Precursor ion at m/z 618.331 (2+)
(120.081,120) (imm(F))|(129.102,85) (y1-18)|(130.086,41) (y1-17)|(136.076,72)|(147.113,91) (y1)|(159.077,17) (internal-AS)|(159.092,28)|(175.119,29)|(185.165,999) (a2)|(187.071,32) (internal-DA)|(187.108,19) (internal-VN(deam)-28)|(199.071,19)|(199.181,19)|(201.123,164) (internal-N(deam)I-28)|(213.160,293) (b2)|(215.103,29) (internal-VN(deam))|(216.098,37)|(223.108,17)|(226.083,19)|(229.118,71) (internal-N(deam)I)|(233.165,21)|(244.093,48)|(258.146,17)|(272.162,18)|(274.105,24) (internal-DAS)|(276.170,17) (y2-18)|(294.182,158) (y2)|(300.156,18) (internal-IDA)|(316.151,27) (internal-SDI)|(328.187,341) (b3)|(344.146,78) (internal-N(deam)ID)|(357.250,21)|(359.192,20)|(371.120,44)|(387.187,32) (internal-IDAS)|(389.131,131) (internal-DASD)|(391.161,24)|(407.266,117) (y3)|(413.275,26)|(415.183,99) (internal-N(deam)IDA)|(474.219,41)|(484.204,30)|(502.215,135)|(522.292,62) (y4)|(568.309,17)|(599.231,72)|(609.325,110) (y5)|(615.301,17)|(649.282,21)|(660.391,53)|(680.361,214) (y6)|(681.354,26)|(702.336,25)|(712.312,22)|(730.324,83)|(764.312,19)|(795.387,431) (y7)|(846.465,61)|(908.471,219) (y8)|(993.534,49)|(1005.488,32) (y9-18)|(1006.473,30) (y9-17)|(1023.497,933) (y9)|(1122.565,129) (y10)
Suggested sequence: LVN(deam)IDASDIFK
Match confidence: 99%
Could also be: -
Mods: deamidation on N3
Chemical formula: C56H90N12O19
Calculated mass: 1234.6445 Da
Share of listed intensity explained: 82%
Backbone bonds with an ion: 10 of 10
Measured neutral mass: 1234.647 Da
Residues the ladder does not order: none

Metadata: The protease here was trypsin. Acquisition was done on Orbitrap Fusion Lumos.